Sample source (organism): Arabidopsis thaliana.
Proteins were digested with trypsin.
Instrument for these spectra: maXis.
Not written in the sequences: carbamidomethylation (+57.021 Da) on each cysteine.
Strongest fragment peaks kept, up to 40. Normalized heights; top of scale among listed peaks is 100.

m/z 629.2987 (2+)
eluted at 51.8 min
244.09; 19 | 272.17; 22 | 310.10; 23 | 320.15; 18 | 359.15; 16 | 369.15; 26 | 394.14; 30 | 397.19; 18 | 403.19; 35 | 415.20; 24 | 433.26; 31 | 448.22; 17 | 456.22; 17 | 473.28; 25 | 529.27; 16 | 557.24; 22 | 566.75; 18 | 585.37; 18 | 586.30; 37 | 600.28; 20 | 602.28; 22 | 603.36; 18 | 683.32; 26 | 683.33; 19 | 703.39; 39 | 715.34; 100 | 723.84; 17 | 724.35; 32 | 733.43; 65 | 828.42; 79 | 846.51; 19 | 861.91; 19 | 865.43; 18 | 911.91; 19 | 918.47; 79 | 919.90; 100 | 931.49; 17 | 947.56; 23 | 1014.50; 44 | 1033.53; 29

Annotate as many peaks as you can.
586.30 is y(4) | 715.34 is y(5) | 828.42 is y(6) | 1014.50 is y(7) | 244.09 is b(2)

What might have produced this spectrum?
NEWLETFYR
P(correct): 0.99
Alternative assignments: none
Apparently also in the isolation window: M[+15.9949]YTIFIGQLR, charge 2, m/z 629.34; its peaks: 473.28 is y(4) | 733.43 is y(6) | 846.51 is y(7) | 947.56 is y(8)